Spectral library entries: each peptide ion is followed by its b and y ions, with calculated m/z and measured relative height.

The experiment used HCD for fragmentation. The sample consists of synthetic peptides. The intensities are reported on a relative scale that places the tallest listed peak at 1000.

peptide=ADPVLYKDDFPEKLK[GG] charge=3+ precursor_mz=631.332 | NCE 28
1) 187.07	204 = b2
2) 261.16	122 = y1
3) 284.12	102 = b3
4) 364.72	714 = y5++
5) 374.24	102 = y2
6) 383.19	61 = b4
7) 438.25	61 = y6++
8) 496.28	82 = b5
9) 502.33	82 = y3
10) 617.33	122 = y9++
11) 659.34	41 = b6
12) 698.86	347 = y10++
13) 728.43	837 = y5
14) 755.40	1000 = y11++
15) 804.94	327 = y12++
16) 853.46	714 = y13++
17) 875.50	102 = y6
18) 910.98	20 = y14++
19) 990.53	61 = y7
20) 1017.49	122 = b9
21) 1105.55	82 = y8
22) 1164.56	41 = b10
23) 1233.65	20 = y9

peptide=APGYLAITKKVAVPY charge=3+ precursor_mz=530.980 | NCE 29
1) 169.10	90 = b2
2) 182.08	20 = y1
3) 226.12	20 = b3
4) 279.13	1000 = y2
5) 378.20	20 = y3
6) 389.18	30 = b4
7) 502.27	70 = b5
8) 571.85	40 = b11++
9) 573.30	20 = b6
10) 601.88	10 = y11++
11) 656.90	80 = b13++
12) 711.92	120 = y13++
13) 760.45	40 = y14++

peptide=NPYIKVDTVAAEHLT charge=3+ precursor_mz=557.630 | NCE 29
1) 120.07	70 = y1
2) 212.10	100 = b2
3) 233.15	60 = y2
4) 285.65	40 = y5++
5) 321.17	160 = y6++
6) 370.21	180 = y3
7) 370.70	50 = y7++
8) 375.17	130 = b3
9) 415.72	30 = b7++
10) 466.25	50 = b8++
11) 488.25	60 = b4
12) 499.25	160 = y4
13) 515.78	30 = b9++
14) 551.30	20 = b10++
15) 570.29	430 = y5
16) 586.82	10 = b11++
17) 592.32	100 = y11++
18) 616.35	20 = b5
19) 641.33	1000 = y6
20) 648.86	100 = y12++
21) 651.34	20 = b12++
22) 715.41	30 = b6
23) 719.87	50 = b13++
24) 730.39	130 = y13++
25) 740.39	110 = y7
26) 778.92	50 = y14++
27) 830.44	40 = b7
28) 841.44	50 = y8
29) 931.49	90 = b8
30) 956.47	50 = y9
31) 1030.56	20 = b9
32) 1055.54	40 = y10
33) 1183.63	10 = y11
34) 1301.67	10 = b12

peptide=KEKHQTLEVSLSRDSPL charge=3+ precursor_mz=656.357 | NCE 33
1) 132.10	40 = y1
2) 229.15	660 = y2
3) 258.14	80 = b2
4) 262.15	20 = b4++
5) 316.19	40 = y3
6) 326.18	60 = b5++
7) 376.71	200 = b6++
8) 386.24	110 = b3
9) 394.22	50 = y7++
10) 433.25	340 = b7++
11) 437.74	20 = y8++
12) 487.27	10 = y9++
13) 497.77	560 = b8++
14) 523.30	70 = b4
15) 547.30	280 = b9++
16) 587.31	70 = y5
17) 590.82	100 = b10++
18) 651.36	90 = b5
19) 674.35	530 = y6
20) 752.40	60 = b6
21) 787.43	360 = y7
22) 791.42	40 = y14++
23) 826.44	30 = b14++
24) 855.46	20 = y15++
25) 865.49	60 = b7
26) 869.96	130 = b15++
27) 874.46	1000 = y8
28) 919.98	10 = y16++
29) 973.53	370 = y9
30) 994.53	90 = b8
31) 1093.60	20 = b9
32) 1102.57	240 = y10
33) 1215.66	50 = y11

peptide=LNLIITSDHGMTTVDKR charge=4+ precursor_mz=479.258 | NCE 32
1) 152.11	10 = y2++
2) 175.12	210 = y1
3) 228.13	720 = b2
4) 259.16	20 = y4++
5) 303.21	1000 = y2
6) 309.68	20 = y5++
7) 341.22	230 = b3
8) 348.85	10 = y9+++
9) 360.21	20 = y6++
10) 416.20	30 = y11+++
11) 418.24	130 = y3
12) 449.88	80 = y12+++
13) 454.24	30 = y8++
14) 454.30	20 = b4
15) 487.58	40 = y13+++
16) 517.31	70 = y4
17) 522.77	300 = y9++
18) 580.28	100 = y10++
19) 618.36	80 = y5
20) 623.80	290 = y11++
21) 674.32	840 = y12++
22) 719.40	130 = y6
23) 730.86	610 = y13++
24) 787.40	140 = y14++
25) 850.45	70 = y7
26) 907.47	210 = y8
27) 1044.53	40 = y9
28) 1246.58	20 = y11

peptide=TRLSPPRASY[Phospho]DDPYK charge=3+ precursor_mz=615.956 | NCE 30
1) 147.11	80 = y1
2) 310.18	50 = y2
3) 404.74	30 = b7++
4) 407.23	300 = y3
5) 440.26	10 = b8++
6) 458.27	50 = b4
7) 522.26	20 = y4
8) 662.81	130 = b11++
9) 720.32	1000 = b12++
10) 768.85	80 = b13++
11) 794.86	20 = y13++
12) 850.38	70 = b14++
13) 1038.38	10 = y8